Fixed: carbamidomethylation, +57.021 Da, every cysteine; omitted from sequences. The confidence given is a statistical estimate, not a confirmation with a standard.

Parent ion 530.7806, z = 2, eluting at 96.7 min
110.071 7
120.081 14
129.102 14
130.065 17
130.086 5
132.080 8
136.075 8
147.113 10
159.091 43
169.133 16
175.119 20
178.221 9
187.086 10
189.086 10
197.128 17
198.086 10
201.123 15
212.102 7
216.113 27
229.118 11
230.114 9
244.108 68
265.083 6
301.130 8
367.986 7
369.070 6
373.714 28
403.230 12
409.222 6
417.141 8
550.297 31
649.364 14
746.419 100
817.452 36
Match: GWAPVFLDR
Probability: 99%
Calculated monoisotopic mass: 1059.5502 Da | Protein: Cytosolic Fe-S cluster assembly factor NUBP2 (NUBP2, Q9Y5Y2)
Assigned peaks: 175.119 (y1), 403.230 (y3), 550.297 (y4), 649.364 (y5), 746.419 (y6), 373.714 (y6²⁺), 817.452 (y7), 244.108 (b2), 216.113 (a2), 169.133 (PV-CO internal), 197.128 (PV internal), 201.123 (LD-CO internal), 229.118 (LD internal), 120.081 (imm F), 159.091 (imm W)

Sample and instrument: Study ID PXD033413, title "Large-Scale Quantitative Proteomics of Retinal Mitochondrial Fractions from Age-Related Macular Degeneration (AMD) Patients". Source organism: Homo sapiens. Sample details: material: retinal pigment epithelium, organelle-enriched fraction; clinical group: early AMD (Minnesota Grading System stage 2). Digested with trypsin. The spectra were recorded on Orbitrap Fusion Lumos.